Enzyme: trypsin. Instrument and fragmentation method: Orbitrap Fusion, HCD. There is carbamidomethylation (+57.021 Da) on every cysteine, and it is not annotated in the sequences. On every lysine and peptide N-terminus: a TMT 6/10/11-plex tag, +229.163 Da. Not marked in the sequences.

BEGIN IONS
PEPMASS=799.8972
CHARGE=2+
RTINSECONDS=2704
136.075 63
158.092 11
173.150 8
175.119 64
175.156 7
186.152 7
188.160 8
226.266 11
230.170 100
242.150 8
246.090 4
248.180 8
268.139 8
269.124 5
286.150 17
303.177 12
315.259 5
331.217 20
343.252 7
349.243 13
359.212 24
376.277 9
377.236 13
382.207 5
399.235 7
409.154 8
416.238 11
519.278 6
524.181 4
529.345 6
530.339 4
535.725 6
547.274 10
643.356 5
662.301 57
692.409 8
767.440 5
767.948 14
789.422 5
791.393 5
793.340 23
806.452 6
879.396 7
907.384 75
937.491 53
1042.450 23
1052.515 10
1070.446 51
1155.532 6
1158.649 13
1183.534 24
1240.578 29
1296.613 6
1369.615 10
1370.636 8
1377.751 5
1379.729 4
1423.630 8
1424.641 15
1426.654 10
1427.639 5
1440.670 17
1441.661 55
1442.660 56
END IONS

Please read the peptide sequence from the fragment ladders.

The uncharged mass of the precursor at m/z 799.8972 (2+) is 1597.780 Da.

For the y series, read from the C-terminus and start from water plus a proton (19.018):
y1 175.119: +156.101 = R
y2 303.177: +128.058 = Q
y4 529.345: +226.168 = maybe L/I + L/I
y5 692.409: +163.064 = Y
y6 806.452: +114.043 = N
y7 937.491: +131.039 = M
y8 1052.515: +115.024 = D
y10 1240.578: +188.063 = a gap that may be G + M, or S + T (this step gives no order)
From the final y ion to the full peptide (MH+): 358.21 = E with the terminal +229.16

b series, read from the N-terminus, beginning at a proton (1.007):
b1 359.212: +358.205 = E with the terminal +229.16
b2 416.238: +57.026 = G
b3 547.274: +131.036 = M
b4 662.301: +115.027 = D
b5 793.340: +131.039 = M
b6 907.384: +114.044 = N
b7 1070.446: +163.062 = Y
b8 1183.534: +113.088 = L/I
b9 1296.613: +113.079 = L/I
Delta mass, final b ion to full peptide (MH+ minus water): 284.16 = a gap that may be Q + R (this step gives no order)

Peptide: EGMDMNYIIQR | calculated mass: 1597.780 Da. The ladders do not distinguish L from I.

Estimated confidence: 99%
Fragment matches:
  136.075 imm(Y)
  158.092 y1-NH3
  175.119 y1
  230.170 tag ion
  242.150 int(IQ)
  246.090 int(MN)
  286.150 y2-NH3
  303.177 y2
  331.217 a1
  359.212 b1
  399.235 y3-NH3
  409.154 int(MNY)
  416.238 b2
  519.278 a3
  524.181 int(DMNY)
  529.345 y4
  547.274 b3
  662.301 b4
  692.409 y5
  789.422 y6-NH3
  793.340 b5
  806.452 y6
  907.384 b6
  937.491 y7
  1042.450 a7
  1052.515 y8
  1070.446 b7
  1155.532 a8
  1183.534 b8
  1240.578 y10
  1296.613 b9